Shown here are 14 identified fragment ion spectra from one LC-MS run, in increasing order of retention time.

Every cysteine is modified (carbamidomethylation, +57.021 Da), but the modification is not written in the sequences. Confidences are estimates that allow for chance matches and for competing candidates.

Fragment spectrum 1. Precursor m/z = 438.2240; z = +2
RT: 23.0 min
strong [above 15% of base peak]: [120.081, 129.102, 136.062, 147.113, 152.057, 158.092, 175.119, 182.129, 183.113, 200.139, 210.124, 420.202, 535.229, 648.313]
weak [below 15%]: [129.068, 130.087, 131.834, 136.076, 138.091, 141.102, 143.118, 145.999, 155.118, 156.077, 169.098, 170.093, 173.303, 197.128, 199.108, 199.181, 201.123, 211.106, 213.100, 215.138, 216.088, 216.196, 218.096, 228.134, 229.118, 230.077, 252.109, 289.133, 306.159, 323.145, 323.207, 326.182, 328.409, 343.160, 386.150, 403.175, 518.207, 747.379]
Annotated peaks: {"y1": 175.119, "y2": 306.159, "y3": 420.202, "y4": 535.229, "y5": 648.313, "y6": 747.379, "b2": 228.134, "y1-NH3": 158.092, "y2-NH3": 289.133, "y3-NH3": 403.175, "y4-NH3": 518.207, "b2-H2O": 210.124, "b2-NH3": 211.106, "b3-H2O": 323.207, "a2": 200.139, "int. ID-CO": 201.123, "int. ID": 229.118, "int. DN": 230.077, "int. IDN": 343.160}
ID: QVIDNMR, high
Theoretical neutral mass: 874.4331 Da; Bond coverage: 6 of 6; Protein: Ribulose-phosphate 3-epimerase (rpe, B4F0B4); Location: 210-216

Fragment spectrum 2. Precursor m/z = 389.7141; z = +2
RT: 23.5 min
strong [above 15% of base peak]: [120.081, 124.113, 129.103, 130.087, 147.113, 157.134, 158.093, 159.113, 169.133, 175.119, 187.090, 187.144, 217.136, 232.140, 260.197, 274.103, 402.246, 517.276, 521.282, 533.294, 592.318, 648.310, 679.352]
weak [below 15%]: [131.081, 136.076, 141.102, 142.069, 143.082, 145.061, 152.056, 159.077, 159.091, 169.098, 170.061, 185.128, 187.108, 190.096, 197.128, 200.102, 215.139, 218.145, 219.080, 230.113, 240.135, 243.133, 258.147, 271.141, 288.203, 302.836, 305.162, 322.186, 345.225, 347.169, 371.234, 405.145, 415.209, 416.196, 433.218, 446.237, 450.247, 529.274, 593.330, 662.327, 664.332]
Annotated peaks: {"y1": 175.119, "y2": 322.186, "y3": 450.247, "y4": 521.282, "y5": 592.318, "y6": 679.352, "b2": 187.108, "b3": 258.147, "y1-NH3": 158.093, "y2-NH3": 305.162, "y3-NH3": 433.218, "y6-NH3": 662.327, "b2-H2O": 169.098, "b3-H2O": 240.135, "a2": 159.113, "int. SAA": 230.113, "int. AAQ": 271.141, "int. AQF": 347.169, "imm. F": 120.081}
ID: VSAAQFR, high
Theoretical neutral mass: 777.4133 Da; Bond coverage: 6 of 6; Protein: Isoleucine--tRNA ligase (ileS, B4F2T5); Location: 117-123

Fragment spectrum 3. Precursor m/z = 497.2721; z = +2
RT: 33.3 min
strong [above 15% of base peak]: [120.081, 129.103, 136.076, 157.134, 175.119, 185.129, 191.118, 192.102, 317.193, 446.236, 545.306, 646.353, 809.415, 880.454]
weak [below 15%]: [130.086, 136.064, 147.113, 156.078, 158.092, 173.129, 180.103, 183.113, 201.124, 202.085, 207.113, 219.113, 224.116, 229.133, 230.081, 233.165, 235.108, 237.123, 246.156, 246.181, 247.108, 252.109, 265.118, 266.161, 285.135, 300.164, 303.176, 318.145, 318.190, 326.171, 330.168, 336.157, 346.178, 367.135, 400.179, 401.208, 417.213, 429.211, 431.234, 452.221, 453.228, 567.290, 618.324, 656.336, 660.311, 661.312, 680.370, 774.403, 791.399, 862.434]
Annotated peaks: {"y1": 175.119, "y2": 246.156, "y3": 317.193, "y4": 446.236, "y5": 545.306, "y6": 646.353, "y7": 809.415, "y8": 880.454, "b2": 185.129, "y1-NH3": 158.092, "y2-NH3": 229.133, "y3-NH3": 300.164, "y4-NH3": 429.211, "y7-H2O": 791.399, "b4-H2O": 431.234, "a2": 157.134, "int. TV-CO": 173.129, "int. TV-H2O": 183.113, "int. TV": 201.124, "int. AY-CO": 207.113, "int. AY": 235.108, "int. YT-CO": 237.123, "int. YT-H2O": 247.108, "int. YT": 265.118, "int. AYT-H2O": 318.145, "int. TVE": 330.168, "int. AYT": 336.157, "imm. Y": 136.076}
ID: IAYTVEAAR, high
Theoretical neutral mass: 992.5291 Da; Bond coverage: 8 of 8; Protein: DNA-directed RNA polymerase subunit alpha (rpoA, B4F1K9); Location: 183-191

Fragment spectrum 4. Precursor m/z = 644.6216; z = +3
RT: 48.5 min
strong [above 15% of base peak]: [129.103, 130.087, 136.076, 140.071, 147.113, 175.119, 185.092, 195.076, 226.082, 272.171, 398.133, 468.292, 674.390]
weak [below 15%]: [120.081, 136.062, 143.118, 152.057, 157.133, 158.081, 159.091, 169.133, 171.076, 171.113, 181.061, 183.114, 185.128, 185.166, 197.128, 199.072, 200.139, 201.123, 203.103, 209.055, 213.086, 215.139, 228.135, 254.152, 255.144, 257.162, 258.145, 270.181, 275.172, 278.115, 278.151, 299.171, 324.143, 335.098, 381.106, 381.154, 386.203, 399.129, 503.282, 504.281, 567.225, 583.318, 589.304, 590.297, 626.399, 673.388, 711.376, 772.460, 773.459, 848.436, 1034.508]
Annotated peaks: {"y1": 175.119, "y2": 272.171, "y4": 468.292, "y5": 583.318, "y6": 711.376, "y7": 848.436, "y8": 1034.508, "y2-NH3": 255.144, "b2-H2O": 213.086, "a2": 203.103, "imm. Y": 136.076, "imm. W": 159.091}
ID: ETTSGGSYDWHQDPVPR, fairly high
Theoretical neutral mass: 1930.8446 Da; Bond coverage: 7 of 16; Protein: Cupin type-2 domain-containing protein (PMI1930, B4F087); Location: 46-62

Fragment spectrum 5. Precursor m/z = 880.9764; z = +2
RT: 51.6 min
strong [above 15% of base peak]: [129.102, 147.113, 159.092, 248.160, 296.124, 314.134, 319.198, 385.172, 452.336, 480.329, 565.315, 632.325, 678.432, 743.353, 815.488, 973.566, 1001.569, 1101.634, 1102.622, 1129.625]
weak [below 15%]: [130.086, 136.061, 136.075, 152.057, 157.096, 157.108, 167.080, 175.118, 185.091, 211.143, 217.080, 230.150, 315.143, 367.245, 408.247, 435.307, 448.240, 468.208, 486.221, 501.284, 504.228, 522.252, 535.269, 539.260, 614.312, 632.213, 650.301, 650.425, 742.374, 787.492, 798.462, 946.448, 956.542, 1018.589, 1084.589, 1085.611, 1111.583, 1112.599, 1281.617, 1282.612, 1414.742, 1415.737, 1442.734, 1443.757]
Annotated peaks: {"y1": 147.113, "y2": 248.160, "y3": 319.198, "y4": 448.240, "y5": 535.269, "y6": 632.325, "y11": 1281.617, "b3": 367.245, "b4": 480.329, "b6": 678.432, "b7": 815.488, "b7^2+": 408.247, "b8": 1001.569, "b8^2+": 501.284, "b9": 1129.625, "b9^2+": 565.315, "y1-H2O": 129.102, "y1-NH3": 130.086, "y2-H2O": 230.150, "y6-H2O": 614.312, "y7-H2O": 742.374, "y7-NH3": 743.353, "b7-NH3": 798.462, "b9-NH3": 1112.599, "a4": 452.336, "a7": 787.492, "a8": 973.566, "a9": 1101.634, "int. PS-CO": 157.096, "int. PS-H2O": 167.080, "int. PS": 185.091, "int. PL": 211.143, "int. SE": 217.080, "int. PSE-H2O": 296.124, "int. PSE": 314.134, "int. WQ": 315.143, "int. PSEA": 385.172, "int. PSEAT": 486.221, "int. PTHWQ": 650.301, "imm. W": 159.092, "y11 M+1": 1282.612}
ID: RPLIPTHWQPSEATK, high
Theoretical neutral mass: 1759.9370 Da; Bond coverage: 11 of 14; Protein: Phosphoenolpyruvate carboxylase (ppc, B4F183); Location: 437-451

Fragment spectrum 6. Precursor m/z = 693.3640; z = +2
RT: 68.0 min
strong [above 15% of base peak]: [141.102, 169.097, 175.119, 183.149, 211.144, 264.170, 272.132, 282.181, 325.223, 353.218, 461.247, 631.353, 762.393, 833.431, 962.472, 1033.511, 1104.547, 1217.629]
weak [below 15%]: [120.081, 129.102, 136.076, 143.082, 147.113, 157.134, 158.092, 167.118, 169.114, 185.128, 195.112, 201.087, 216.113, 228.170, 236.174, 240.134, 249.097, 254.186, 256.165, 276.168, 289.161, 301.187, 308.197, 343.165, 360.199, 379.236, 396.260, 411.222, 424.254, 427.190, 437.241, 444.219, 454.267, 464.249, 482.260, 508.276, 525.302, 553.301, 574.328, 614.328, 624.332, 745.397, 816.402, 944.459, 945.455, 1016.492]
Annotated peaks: {"y1": 175.119, "y2": 289.161, "y3": 360.199, "y4": 461.247, "y5": 574.328, "y6": 631.353, "y7": 762.393, "y8": 833.431, "y9": 962.472, "y10": 1033.511, "y11": 1104.547, "y12": 1217.629, "b2": 169.097, "b3": 282.181, "b4": 353.218, "b5": 424.254, "b6": 553.301, "b7": 624.332, "y1-NH3": 158.092, "y4-NH3": 444.219, "y6-NH3": 614.328, "y8-NH3": 816.402, "y9-H2O": 944.459, "y9-NH3": 945.455, "y10-NH3": 1016.492, "b3-H2O": 264.170, "a2": 141.102, "a3": 254.186, "a4": 325.223, "a5": 396.260, "a6": 525.302, "int. AA": 143.082, "int. LA-CO": 157.134, "int. PL-CO": 183.149, "int. LA": 185.128, "int. AE": 201.087, "int. PL": 211.144, "int. LAA": 256.165, "int. PLAAE": 482.260}
ID: APLAAEAMGITANR, high
Theoretical neutral mass: 1384.7133 Da; Bond coverage: 12 of 13; Protein: Acetyl-coenzyme A carboxylase carboxyl transferase subunit alpha (accA_1, A0A1Z1SSQ4); Location: 244-257

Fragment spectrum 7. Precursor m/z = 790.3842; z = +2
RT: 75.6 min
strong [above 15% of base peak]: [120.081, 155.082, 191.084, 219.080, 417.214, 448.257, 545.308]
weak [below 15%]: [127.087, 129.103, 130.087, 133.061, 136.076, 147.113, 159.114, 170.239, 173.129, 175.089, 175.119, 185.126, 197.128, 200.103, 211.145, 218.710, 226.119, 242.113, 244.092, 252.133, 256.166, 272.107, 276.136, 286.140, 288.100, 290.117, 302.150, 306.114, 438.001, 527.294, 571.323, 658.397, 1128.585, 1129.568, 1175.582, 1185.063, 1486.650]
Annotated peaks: {"y1": 147.113, "y4": 448.257, "y5": 545.308, "y6": 658.397, "y11": 1175.582, "b2": 219.080, "b3": 306.114, "y1-H2O": 129.103, "y1-NH3": 130.087, "b2-CH4SO": 155.082, "b3-CH4SO": 242.113, "b3-H2O": 288.100, "a2": 191.084, "int. LP": 211.145, "int. PPG": 252.133, "int. PGF": 302.150, "imm. F": 120.081}
ID: M(ox)ASVSNGMQLPPGFK, high
Theoretical neutral mass: 1578.7534 Da; Bond coverage: 7 of 14; Protein: Nucleoid-associated protein PMI0140 (PMI0140, B4EU78); Location: 92-106

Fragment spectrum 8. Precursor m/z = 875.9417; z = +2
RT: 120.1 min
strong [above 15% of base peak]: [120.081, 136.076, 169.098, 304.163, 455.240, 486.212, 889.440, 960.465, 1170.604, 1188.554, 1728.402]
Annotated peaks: {"y8": 889.440, "y9": 960.465, "y11": 1170.604, "b3": 304.163, "b12-NH3": 1188.554, "imm. F": 120.081, "imm. Y": 136.076}
ID: VGFYNPLATGNAEELR, fairly high
Theoretical neutral mass: 1749.8686 Da; Bond coverage: 4 of 15; Protein: Small ribosomal subunit protein bS16 (rpsP, B4EUW4); Location: 36-51

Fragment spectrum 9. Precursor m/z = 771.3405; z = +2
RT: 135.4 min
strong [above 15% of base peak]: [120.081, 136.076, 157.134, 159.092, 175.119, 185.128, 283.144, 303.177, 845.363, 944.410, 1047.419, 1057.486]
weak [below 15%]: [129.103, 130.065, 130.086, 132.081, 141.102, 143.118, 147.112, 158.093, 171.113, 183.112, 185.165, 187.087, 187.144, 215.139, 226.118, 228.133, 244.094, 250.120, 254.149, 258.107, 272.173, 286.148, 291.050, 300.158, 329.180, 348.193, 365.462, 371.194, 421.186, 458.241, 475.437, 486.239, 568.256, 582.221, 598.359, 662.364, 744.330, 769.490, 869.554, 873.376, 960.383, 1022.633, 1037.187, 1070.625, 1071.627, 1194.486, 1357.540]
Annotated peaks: {"y1": 175.119, "y3": 421.186, "y4": 568.256, "y6": 845.363, "y7": 960.383, "y8": 1047.419, "y9": 1194.486, "y10": 1357.540, "b2": 185.128, "b3": 348.193, "y1-NH3": 158.093, "a2": 157.134, "imm. F": 120.081, "imm. Y": 136.076}
ID: ALYFSDNYFMDR, high
Theoretical neutral mass: 1540.6657 Da; Bond coverage: 8 of 11; Protein: Conjugal transfer protein (taxB, B1VJ57); Location: 559-570

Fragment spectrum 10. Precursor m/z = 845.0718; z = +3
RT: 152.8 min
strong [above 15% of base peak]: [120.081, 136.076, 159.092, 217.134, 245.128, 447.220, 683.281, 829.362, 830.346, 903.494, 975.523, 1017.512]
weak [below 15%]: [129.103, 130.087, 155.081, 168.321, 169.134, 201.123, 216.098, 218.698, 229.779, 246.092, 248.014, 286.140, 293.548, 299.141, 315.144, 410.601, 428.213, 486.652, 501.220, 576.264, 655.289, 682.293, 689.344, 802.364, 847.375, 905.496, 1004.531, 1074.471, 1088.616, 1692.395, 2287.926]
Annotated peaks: {"y4": 447.220, "y5": 576.264, "y6": 689.344, "y9": 1017.512, "b7": 847.375, "b13^2+": 802.364, "y1-H2O": 129.103, "y1-NH3": 130.087, "b6-H2O": 682.293, "b6-NH3": 683.281, "b7-H2O": 829.362, "b7-NH3": 830.346, "b9-NH3": 1074.471, "int. SQ": 216.098, "int. FP-CO": 217.134, "int. FP": 245.128, "int. LENA": 428.213, "imm. F": 120.081, "imm. Y": 136.076}
ID: QPSYSHFPFVYYSQILENADK, fairly high
Theoretical neutral mass: 2532.1961 Da; Bond coverage: 6 of 20; Protein: Cell division protein FtsP (ftsP, B4F2J0); Location: 441-461

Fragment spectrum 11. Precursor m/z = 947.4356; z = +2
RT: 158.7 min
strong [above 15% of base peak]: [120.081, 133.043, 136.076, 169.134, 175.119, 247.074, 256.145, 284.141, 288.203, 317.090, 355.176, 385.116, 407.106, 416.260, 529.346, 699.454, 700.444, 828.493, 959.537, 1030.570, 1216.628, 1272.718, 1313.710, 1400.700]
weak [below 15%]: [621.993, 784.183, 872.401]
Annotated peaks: {"y1": 175.119, "y2": 288.203, "y3": 416.260, "y4": 529.346, "y6": 699.454, "y7": 828.493, "y8": 959.537, "y9": 1030.570, "y11": 1313.710, "b2": 247.074, "b3": 407.106, "int. PW-CO": 256.145, "int. PW": 284.141, "int. PWA": 355.176, "imm. C(cam)": 133.043}
ID: MDCSSPWAMEGLLQLR, high
Theoretical neutral mass: 1892.8583 Da; Bond coverage: 11 of 15; Protein: Phosphoglucomutase (pgm, B4ESN8); Location: 279-294

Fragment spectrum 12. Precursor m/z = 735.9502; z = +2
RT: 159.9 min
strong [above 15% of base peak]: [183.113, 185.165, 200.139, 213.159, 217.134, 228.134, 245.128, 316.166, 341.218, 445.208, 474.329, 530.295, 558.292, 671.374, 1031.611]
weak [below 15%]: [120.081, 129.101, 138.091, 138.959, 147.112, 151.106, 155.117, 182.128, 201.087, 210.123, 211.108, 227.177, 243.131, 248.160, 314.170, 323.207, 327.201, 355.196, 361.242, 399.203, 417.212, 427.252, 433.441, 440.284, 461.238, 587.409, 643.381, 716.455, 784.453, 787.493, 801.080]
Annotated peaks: {"y1": 147.112, "y2": 248.160, "y3": 361.242, "y4": 474.329, "y5": 587.409, "y6": 716.455, "y7": 787.493, "y9": 1031.611, "b2": 213.159, "b3": 341.218, "b4": 440.284, "y1-H2O": 129.101, "b3-H2O": 323.207, "a2": 185.165, "int. VQ-CO": 200.139, "int. AE": 201.087, "int. PF-CO": 217.134, "int. LI": 227.177, "int. VQ": 228.134, "int. PF": 245.128, "int. AEL": 314.170, "int. PFA": 316.166, "int. VQV": 327.201, "int. AELI": 427.252, "int. PFAE": 445.208, "int. FAEL": 461.238, "int. PFAEL": 558.292, "int. PFAELI": 671.374, "imm. F": 120.081}
ID: IVQVPFAELILTK, high
Theoretical neutral mass: 1469.8858 Da; Bond coverage: 10 of 12; Protein: tRNA (guanine-N(7)-)-methyltransferase (trmB, B4EUQ9); Location: 156-168

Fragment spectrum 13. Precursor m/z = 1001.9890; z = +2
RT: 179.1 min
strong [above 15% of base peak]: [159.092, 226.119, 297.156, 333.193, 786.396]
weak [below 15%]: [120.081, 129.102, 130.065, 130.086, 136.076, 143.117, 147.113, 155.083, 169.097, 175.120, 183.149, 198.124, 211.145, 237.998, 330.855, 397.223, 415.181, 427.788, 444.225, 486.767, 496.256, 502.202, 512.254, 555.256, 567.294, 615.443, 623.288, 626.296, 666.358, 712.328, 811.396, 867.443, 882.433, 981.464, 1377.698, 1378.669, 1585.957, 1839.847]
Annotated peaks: {"y1": 147.113, "y2": 333.193, "y3": 496.256, "y4": 567.294, "y5": 666.358, "y8": 981.464, "y11": 1377.698, "b5": 555.256, "b6": 626.296, "y1-H2O": 129.102, "y1-NH3": 130.086, "b16-NH3": 1839.847, "int. APQ": 297.156, "int. PLW": 397.223, "int. DEAV": 415.181, "int. FAPQ": 444.225, "int. PLWD": 512.254, "int. PLWDEA": 712.328, "imm. F": 120.081, "imm. Y": 136.076, "imm. W": 159.092}
ID: (pyro)-QFAPQAPLWDEAVAYWK, high
Theoretical neutral mass: 2001.9625 Da; Bond coverage: 8 of 16; Protein: 3-isopropylmalate dehydratase large subunit (leuC, B4F196); Location: 247-263

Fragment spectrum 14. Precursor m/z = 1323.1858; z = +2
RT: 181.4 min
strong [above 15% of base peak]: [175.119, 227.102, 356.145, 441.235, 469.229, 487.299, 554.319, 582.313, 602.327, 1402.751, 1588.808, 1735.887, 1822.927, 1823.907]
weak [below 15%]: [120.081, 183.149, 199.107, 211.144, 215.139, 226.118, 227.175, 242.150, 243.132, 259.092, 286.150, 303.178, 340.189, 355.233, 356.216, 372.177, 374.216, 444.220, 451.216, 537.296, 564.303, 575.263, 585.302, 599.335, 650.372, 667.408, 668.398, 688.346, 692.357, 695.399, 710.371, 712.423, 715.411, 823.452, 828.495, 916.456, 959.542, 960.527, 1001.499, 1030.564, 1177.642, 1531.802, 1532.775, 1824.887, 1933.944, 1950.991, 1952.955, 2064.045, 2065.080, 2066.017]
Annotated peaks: {"y1": 175.119, "y2": 303.178, "y3": 374.216, "y4": 487.299, "y5": 602.327, "y6": 715.411, "y7": 828.495, "y8": 959.542, "y9": 1030.564, "y10": 1177.642, "y12": 1402.751, "y13": 1531.802, "y14": 1588.808, "y15": 1735.887, "y16": 1822.927, "y17": 1950.991, "y18": 2064.045, "b2": 211.144, "b3": 340.189, "b4": 469.229, "b5": 582.313, "b6": 695.399, "b7": 823.452, "y2-NH3": 286.150, "y5-NH3": 585.302, "y17-NH3": 1933.944, "b4-H2O": 451.216, "b5-H2O": 564.303, "a2": 183.149, "a4": 441.235, "a5": 554.319, "a6": 667.408, "int. PE-CO": 199.107, "int. EL-CO": 215.139, "int. PQ": 226.118, "int. PE": 227.102, "int. LL": 227.175, "int. LQ": 242.150, "int. EL": 243.132, "int. EE": 259.092, "int. LLQ": 355.233, "int. PEE": 356.145, "int. ELL": 356.216, "int. EEL": 372.177, "int. PQFAM": 575.263, "int. PQFAML": 688.346, "int. PEELLQ": 710.371, "imm. F": 120.081}
ID: IPEELLQSFGEPQFAMLLDLAQR, high
Theoretical neutral mass: 2644.3571 Da; Bond coverage: 20 of 22; Protein: YcgL domain-containing protein PMI1171 (PMI1171, B4EVV8); Location: 29-51

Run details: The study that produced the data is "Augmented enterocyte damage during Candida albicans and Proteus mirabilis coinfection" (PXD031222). The study's record names Candida albicans and Proteus mirabilis HI4320. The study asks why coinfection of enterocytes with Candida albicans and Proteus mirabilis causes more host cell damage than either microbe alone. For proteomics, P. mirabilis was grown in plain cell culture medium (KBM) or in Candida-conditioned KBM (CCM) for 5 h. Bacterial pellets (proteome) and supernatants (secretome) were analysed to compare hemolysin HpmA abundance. Conditions of this sample: strain: HI4320; medium: KBM cell culture medium; treatment: none (unconditioned medium); time: 5 h. Digestion of the proteins employed trypsin. Instrument used: Q Exactive HF.